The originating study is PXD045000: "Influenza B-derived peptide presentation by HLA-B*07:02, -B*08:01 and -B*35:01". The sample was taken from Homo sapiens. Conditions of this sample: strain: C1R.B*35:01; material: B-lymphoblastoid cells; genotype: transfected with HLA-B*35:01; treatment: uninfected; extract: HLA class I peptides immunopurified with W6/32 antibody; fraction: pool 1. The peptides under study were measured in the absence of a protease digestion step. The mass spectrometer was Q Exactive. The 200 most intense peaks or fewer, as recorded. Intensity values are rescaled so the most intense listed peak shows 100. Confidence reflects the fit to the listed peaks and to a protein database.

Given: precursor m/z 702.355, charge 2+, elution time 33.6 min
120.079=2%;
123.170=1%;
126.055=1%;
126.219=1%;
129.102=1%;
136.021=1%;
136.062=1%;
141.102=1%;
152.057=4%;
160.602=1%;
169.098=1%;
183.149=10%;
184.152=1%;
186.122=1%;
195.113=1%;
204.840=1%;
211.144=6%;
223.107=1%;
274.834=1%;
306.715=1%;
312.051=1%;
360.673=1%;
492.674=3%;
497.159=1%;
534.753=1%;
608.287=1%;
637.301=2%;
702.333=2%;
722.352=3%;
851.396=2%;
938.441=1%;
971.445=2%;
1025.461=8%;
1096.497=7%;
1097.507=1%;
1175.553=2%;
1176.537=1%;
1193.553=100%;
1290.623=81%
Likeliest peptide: LPPASSEARNSAFG
Reliability: confident
PTMs: none
Chemical formula: C60H94N18O21
Share of listed intensity explained: 91%
Species: Homo sapiens
Order not shown by the fragments: A8-A12, F13-G14
Marked peaks: 120.08 is imm(F) | 141.10 is int(PA-CO) | 169.10 is int(PA) | 183.15 is a2+ | 184.15 is a2+ isotope | 195.11 is int(PP) | 211.14 is b2+ | 223.11 is y2+ | 637.30 is y13-NH3++ | 722.35 is y7+ | 851.40 is y8+ | 938.44 is y9+ | 1025.46 is y10+ | 1096.50 is y11+ | 1097.51 is y11+ isotope | 1175.55 is y12-H2O+ | 1176.54 is y12-NH3+ | 1193.55 is y12+ | 1290.62 is y13+